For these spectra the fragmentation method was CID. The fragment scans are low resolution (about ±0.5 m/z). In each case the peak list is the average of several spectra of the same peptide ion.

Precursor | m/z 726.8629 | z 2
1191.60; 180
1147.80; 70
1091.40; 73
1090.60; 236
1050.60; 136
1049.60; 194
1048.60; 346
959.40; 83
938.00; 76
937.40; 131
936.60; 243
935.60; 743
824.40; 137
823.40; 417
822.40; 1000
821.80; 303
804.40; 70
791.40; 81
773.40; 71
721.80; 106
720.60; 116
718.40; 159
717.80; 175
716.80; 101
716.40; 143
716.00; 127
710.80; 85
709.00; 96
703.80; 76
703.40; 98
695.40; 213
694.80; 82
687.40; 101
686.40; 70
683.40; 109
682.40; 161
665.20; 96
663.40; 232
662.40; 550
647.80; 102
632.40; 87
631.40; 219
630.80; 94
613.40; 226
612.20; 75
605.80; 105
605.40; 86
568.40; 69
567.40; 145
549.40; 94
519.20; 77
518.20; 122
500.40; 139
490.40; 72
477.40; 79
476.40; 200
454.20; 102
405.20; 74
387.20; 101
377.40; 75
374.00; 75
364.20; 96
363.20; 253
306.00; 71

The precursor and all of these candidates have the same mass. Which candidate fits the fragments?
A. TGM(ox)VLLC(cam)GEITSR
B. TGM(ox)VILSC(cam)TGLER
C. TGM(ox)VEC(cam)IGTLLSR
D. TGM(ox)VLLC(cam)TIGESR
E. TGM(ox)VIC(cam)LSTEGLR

A: TGM(ox)VLLC(cam)GEITSR.

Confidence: 99%
Identified fragments: 363.20: y3; 476.40: y4; 605.40: y5; 662.40: y6; 822.40: y7; 935.60: y8; 1048.60: y9; 1147.80: y10; 405.20: b4; 518.20: b5; 631.40: b6; 791.40: b7; 1090.60: b10; 1191.60: b11; 804.40: y7-H2O; 387.20: b4-H2O; 500.40: b5-H2O; 613.40: b6-H2O; 773.40: b7-H2O; 959.40: b9-H2O; 490.40: a5; 717.80: prec-H2O++; 477.40: y4 13C; 632.40: b6 13C; 663.40: y6 13C; 823.40: y7 13C; 936.60: y8 13C; 1049.60: y9 13C; 1091.40: b10 13C